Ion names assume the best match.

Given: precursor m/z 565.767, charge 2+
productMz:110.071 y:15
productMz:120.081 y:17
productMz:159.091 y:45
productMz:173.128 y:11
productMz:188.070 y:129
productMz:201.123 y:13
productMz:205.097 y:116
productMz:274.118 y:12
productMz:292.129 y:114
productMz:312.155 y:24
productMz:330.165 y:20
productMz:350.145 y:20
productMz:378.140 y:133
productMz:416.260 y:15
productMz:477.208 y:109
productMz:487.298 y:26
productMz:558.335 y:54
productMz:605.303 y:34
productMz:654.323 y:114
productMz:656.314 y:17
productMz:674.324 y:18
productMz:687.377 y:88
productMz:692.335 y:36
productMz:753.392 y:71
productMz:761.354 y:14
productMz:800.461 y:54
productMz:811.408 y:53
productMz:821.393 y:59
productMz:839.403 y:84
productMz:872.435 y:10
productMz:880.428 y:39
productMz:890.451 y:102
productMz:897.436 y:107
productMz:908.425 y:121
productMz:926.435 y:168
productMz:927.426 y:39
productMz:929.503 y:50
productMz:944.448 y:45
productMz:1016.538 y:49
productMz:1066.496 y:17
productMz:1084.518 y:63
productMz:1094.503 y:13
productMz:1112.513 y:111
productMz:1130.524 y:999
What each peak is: {"y1 +W": 205.097, "y2 +S": 292.129, "y5 +KSF": 654.323, "y6 +V": 753.392, "y7 +H": 890.451, "b3 +(-17.03)-QEH": 378.140, "b4 +V": 477.208, "b5 +K": 605.303, "b6 +S": 692.335, "b7 +F": 839.403, "b8 +S": 926.435, "y2-H2O": 274.118, "y7-H2O": 872.435, "b6-H2O": 674.324, "b7-H2O": 821.393, "b8-H2O": 908.425, "a3": 350.145, "a7": 811.408, "parent": 1130.524, "imm. H": 110.071, "imm. F": 120.081, "imm. W": 159.091}
Rank 1: (-17.03)-QEHVKSFSW (almost certain, 99%)
Molecular formula: C53H71N13O15
Theoretical neutral mass: 1129.5193 Da
Explained intensity: 71%
Species: Homo sapiens
Apparently also in the isolation window: LSELEAALQR, charge 2, m/z 565.31; its peaks: b2 201.123, b3 330.165, y3 416.260, y4 487.298, y5 558.335, y6 687.377, y7 800.461, y8 929.503, y9 1016.538

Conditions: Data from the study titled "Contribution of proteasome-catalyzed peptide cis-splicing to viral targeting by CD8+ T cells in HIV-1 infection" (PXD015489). Sample source (organism): Homo sapiens. Cells lysed, HLA-I complexes immunoprecipitated with W6/32, peptides acid-eluted, RP-HPLC fractionated (odd/even pools without beta2-microglobulin), label-free LC-MS/MS on Orbitrap Fusion Lumos with de novo sequencing. Sample details: strain: C8166; material: T cell line cells; treatment: HIV-1 IIIB infection; extract: HLA class I-bound peptides (W6/32 immunoprecipitation). The workflow contained no protease digestion step. Mass spectrometer: Orbitrap Fusion Lumos.